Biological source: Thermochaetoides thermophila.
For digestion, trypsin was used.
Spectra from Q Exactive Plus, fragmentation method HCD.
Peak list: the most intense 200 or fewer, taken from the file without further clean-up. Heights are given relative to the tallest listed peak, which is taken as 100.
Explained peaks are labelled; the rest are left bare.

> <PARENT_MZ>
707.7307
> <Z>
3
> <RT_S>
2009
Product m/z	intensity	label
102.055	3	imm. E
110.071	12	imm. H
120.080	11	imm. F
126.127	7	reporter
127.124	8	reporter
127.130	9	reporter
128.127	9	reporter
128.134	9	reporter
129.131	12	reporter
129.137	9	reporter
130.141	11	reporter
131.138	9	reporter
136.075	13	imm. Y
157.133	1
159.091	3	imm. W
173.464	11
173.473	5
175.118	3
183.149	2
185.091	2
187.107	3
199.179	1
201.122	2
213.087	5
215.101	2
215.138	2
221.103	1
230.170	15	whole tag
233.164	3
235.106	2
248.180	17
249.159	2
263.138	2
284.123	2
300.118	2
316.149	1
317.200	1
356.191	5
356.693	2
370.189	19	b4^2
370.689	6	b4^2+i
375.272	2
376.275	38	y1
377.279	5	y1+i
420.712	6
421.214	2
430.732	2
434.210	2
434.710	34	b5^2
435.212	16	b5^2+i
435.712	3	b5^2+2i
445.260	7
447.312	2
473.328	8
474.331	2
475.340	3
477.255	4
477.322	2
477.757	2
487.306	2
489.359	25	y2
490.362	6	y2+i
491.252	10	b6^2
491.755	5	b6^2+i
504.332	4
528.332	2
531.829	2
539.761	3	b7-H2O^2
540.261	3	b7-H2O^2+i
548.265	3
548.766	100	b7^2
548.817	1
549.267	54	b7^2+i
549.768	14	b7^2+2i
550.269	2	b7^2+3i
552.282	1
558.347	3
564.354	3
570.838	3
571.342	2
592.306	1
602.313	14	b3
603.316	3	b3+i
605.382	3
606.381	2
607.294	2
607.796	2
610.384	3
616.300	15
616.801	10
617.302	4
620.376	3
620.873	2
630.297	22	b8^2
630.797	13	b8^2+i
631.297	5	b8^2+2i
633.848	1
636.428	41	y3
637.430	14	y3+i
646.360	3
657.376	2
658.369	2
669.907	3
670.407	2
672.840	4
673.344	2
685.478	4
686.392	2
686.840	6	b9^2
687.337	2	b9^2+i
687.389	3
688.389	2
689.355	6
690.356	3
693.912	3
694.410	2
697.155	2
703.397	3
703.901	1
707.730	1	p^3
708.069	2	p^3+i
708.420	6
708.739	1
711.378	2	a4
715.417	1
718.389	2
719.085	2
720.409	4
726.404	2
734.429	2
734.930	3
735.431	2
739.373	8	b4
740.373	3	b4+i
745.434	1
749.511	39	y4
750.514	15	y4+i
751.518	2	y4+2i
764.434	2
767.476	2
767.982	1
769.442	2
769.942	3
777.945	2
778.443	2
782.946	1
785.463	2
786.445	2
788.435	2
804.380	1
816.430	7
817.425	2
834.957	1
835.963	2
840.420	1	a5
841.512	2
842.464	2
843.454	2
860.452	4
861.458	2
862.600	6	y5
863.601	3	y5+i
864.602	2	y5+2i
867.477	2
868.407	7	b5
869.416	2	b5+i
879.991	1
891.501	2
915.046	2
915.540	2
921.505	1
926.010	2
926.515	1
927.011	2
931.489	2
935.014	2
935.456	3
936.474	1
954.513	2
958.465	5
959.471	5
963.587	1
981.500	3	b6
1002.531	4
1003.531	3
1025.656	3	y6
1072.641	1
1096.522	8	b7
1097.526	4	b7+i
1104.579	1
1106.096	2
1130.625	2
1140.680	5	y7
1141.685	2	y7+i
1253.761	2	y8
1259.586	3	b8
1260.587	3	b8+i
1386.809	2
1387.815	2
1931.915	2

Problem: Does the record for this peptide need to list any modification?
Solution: Reportable modification: yes; a TMT 6/10/11-plex tag on the N-terminus and a TMT 6/10/11-plex tag on K13.

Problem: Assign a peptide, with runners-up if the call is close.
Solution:
1. (+229.16)-WGEHEIDYILFIK(+229.16) - confident

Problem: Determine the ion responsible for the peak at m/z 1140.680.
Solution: The ion y7 gives the peak at m/z 1140.680; it corresponds to the last 7 residues (DYILFIK), charge 1+.

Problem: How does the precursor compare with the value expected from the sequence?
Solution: Calculated m/z 707.7310 implies an error of -0.4 ppm.